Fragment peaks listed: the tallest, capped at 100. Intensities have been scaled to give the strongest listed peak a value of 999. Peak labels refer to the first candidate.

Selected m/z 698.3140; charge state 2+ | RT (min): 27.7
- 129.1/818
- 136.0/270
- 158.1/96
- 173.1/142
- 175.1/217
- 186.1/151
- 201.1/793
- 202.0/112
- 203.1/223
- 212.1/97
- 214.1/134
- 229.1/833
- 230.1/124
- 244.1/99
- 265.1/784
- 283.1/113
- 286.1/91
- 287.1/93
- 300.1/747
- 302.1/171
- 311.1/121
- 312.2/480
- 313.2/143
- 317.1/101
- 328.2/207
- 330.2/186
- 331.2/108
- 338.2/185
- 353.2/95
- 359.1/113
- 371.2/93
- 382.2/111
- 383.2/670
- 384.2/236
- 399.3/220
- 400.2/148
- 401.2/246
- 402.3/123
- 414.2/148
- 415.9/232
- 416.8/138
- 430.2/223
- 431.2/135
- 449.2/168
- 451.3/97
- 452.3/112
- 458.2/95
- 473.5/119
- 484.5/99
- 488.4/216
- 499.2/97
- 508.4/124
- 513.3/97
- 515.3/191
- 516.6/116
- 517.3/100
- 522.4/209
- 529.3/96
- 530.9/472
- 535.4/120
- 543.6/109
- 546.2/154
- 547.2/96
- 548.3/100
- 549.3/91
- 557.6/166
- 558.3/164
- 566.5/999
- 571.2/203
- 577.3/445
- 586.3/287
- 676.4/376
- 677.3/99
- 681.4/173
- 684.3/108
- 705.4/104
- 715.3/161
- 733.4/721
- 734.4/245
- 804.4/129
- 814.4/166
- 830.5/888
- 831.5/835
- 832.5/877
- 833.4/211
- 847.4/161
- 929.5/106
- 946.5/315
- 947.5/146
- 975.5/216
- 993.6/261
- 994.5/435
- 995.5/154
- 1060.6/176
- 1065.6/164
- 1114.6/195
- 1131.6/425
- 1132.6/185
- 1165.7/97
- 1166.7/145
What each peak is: [(265.1, "y2 +MD"), (400.2, "b4"), (515.3, "b5 +D"), (586.3, "b6 +A"), (733.4, "b7 +F"), (832.5, "b8 +V"), (946.5, "b9 +N"), (1060.6, "b10 +N"), (530.9, "b10 2+"), (1131.6, "b11 +A"), (566.5, "b11 2+"), (546.2, "y5-H2O"), (382.2, "b4-H2O"), (383.2, "b4-NH3"), (715.3, "b7-H2O"), (814.4, "b8-H2O"), (929.5, "b9-NH3"), (129.1, "a2"), (384.2, "b4-NH3 isotope"), (734.4, "b7 isotope"), (833.4, "b8 isotope"), (947.5, "b9 isotope"), (1132.6, "b11 isotope")]
Sequence: GVKDDAFVNNAMD
Estimated confidence: 0.99
Alternative assignments: nothing close
Mods: none
Molecular formula: C58H90N16O22S
Share of listed intensity explained: 36%
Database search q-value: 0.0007
From protein: SLH domain-containing protein (Ccel_3398, B8I1Q1)
Measured neutral mass: 1394.613 Da
Order not fixed by the main ion series: G1-D4, M12-D13

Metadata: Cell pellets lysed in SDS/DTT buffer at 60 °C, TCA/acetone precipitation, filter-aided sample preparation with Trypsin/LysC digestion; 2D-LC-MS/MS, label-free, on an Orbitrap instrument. Proteins were proteolysed with trypsin. Tandem mass spectra were obtained on LTQ Orbitrap Elite by means of HCD fragmentation. Fragment masses are of low resolution, good to about 0.5 m/z.